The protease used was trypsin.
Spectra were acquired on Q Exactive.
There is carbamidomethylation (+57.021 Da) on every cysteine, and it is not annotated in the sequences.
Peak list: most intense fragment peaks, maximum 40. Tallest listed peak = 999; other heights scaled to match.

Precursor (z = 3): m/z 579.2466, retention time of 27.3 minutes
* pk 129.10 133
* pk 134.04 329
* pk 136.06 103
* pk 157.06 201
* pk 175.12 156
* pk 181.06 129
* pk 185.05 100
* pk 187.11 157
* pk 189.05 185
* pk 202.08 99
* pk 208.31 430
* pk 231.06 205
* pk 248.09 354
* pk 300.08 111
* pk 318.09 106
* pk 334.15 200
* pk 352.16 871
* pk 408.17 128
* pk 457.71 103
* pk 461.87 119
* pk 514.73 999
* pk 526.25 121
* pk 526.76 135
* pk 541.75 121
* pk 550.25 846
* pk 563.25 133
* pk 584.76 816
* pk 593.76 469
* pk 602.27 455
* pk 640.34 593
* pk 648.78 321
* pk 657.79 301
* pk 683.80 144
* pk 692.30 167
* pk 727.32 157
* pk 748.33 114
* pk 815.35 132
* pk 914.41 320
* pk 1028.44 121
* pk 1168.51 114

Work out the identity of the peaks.
134.04 [y1+], 248.09 [y2+], 352.16 [b3+], 563.25 [b5+], 815.35 [b7+], 408.17 [b7++], 914.41 [b8+], 457.71 [b8++], 1028.44 [b9+], 514.73 [b9++], 550.25 [b10++], 593.76 [b11++], 657.79 [b12++], 231.06 [y2-NH3+], 318.09 [y3-NH3+], 334.15 [b3-H2O+], 1168.51 [b11-H2O+], 584.76 [b11-H2O++], 648.78 [b12-H2O++], 692.30 [b13-H2O++], 187.11 [a2+], 202.08 [internal SN]

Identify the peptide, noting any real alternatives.
1. DVHPNDHVNASQSSND (confidence 99%)

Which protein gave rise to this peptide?
Fumarate hydratase class II (fumC, A0A9R0P5K4), residues 123 to 138.

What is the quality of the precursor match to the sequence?
The error is -0.8 ppm relative to the theoretical m/z of 579.2471.